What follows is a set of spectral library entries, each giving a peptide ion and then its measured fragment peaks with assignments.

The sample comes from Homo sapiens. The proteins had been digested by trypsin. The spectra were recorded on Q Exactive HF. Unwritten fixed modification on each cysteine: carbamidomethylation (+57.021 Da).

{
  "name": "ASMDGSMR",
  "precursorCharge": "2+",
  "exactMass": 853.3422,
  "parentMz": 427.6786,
  "mz": [102.001, 104.053, 110.072, 113.071, 116.017, 129.102, 131.082, 133.043, 143.082, 144.011, 158.092, 159.076, 161.038, 169.133, 175.119, 178.064, 181.061, 191.085, 198.087, 201.068, 219.080, 234.123, 272.069, 289.095, 289.132, 305.675, 306.159, 364.153, 418.174, 449.160, 450.213, 466.192, 473.283, 547.231, 565.248, 610.346, 676.291, 693.316, 696.280, 783.310],
  "intensity": [83, 311, 107, 73, 113, 49, 178, 339, 105, 82, 67, 102, 74, 62, 331, 355, 79, 122, 50, 58, 50, 75, 80, 142, 91, 179, 149, 68, 55, 70, 500, 360, 102, 50, 999, 84, 291, 113, 278, 100],
  "label": ["", "Imm-M", "", "", "", "", "a_2", "", "", "", "y_1-NH3", "b_2", "", "", "y_1", "", "", "internal-SM-CO", "", "internal-SM-H2O", "internal-SM", "", "", "", "y_2-NH3", "", "y_2", "", "", "", "y_4", "", "", "y_5-H2O", "", "", "", "", "y_6", "y_7"]
}
Posterior probability: 99%

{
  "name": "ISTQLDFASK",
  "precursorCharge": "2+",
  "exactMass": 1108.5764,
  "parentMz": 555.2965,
  "mz": [101.072, 109.853, 110.072, 119.082, 120.081, 129.102, 130.086, 136.076, 147.113, 173.129, 175.120, 175.785, 183.149, 186.495, 201.124, 208.499, 212.103, 230.115, 234.146, 240.137, 305.183, 416.194, 437.717, 452.250, 480.744, 567.280, 587.334, 616.998, 639.390, 680.360, 724.477, 752.472, 791.391, 909.464, 996.498],
  "intensity": [98, 87, 229, 118, 444, 999, 160, 184, 641, 517, 148, 83, 121, 97, 223, 233, 118, 180, 395, 111, 148, 105, 102, 462, 143, 409, 199, 142, 152, 799, 160, 421, 168, 410, 430],
  "label": ["Imm-Q", "", "", "", "Imm-F", "y_1-H2O", "y_1-NH3", "", "y_1", "a_2", "", "", "", "", "b_2", "", "internal-TQ-H2O", "internal-TQ", "y_2", "", "y_3", "", "", "y_4", "", "y_5", "", "", "", "y_6", "", "", "y_7-NH3", "y_8", "y_9"]
}
Posterior probability: 99%

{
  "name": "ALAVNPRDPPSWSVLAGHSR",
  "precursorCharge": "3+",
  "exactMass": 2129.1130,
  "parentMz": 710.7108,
  "mz": [101.071, 110.072, 120.081, 120.090, 129.102, 130.065, 143.118, 147.113, 157.134, 159.092, 175.119, 185.128, 186.088, 231.114, 249.123, 256.165, 264.139, 276.133, 277.118, 285.157, 320.680, 369.189, 456.231, 483.233, 527.268, 640.352, 647.337, 653.333, 739.421, 826.455, 831.430, 837.449, 880.435, 888.453, 937.985, 973.504, 1099.555, 1118.574, 1293.681, 1294.653],
  "intensity": [104, 79, 999, 49, 178, 230, 50, 115, 455, 307, 87, 456, 330, 50, 410, 389, 46, 49, 192, 79, 89, 49, 286, 46, 437, 462, 117, 104, 174, 246, 201, 108, 49, 217, 213, 462, 47, 97, 197, 110],
  "label": ["", "Imm-H", "", "", "", "", "", "", "a_2", "Imm-W", "y_1", "b_2", "", "", "", "b_3", "y_5++", "", "", "internal-AVN", "y_6++", "internal-PRD", "y_4", "internal-NPRD", "y_5", "y_6", "y_12++", "", "y_7", "y_8", "y_15++", "", "", "y_16++", "y_17++", "y_18++", "y_10", "", "y_12", ""]
}
Posterior probability: 99%